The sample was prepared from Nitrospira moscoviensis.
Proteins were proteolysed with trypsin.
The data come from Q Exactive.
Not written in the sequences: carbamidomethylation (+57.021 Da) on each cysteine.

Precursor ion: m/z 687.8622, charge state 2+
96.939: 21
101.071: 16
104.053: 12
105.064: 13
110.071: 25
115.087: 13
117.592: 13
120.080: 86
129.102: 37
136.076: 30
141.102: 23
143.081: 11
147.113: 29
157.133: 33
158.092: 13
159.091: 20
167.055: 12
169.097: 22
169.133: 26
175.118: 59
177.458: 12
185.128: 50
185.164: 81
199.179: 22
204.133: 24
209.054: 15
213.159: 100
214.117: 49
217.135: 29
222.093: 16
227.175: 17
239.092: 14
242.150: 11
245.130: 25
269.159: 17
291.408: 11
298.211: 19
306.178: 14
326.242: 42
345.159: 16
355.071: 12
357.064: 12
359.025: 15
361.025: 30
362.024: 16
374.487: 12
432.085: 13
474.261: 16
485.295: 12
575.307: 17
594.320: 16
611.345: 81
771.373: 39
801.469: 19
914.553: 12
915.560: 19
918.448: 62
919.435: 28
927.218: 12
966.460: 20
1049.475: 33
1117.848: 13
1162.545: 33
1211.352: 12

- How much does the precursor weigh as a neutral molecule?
  1373.710 Da, the result of (m/z minus 1.00728) times 2.

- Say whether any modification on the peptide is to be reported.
  No.

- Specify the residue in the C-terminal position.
  Residue: arginine (R).

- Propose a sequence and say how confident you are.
  LVLMFCPPLER
Certainty: high, 99%

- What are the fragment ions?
  104.053 [M immonium], 120.080 [F immonium], 158.092 [y1-17], 175.118 [y1], 185.164 [a2], 213.159 [b2], 306.178 [y5^2], 326.242 [b3], 594.320 [y5-17], 611.345 [y5], 771.373 [y6], 918.448 [y7], 1049.475 [y8]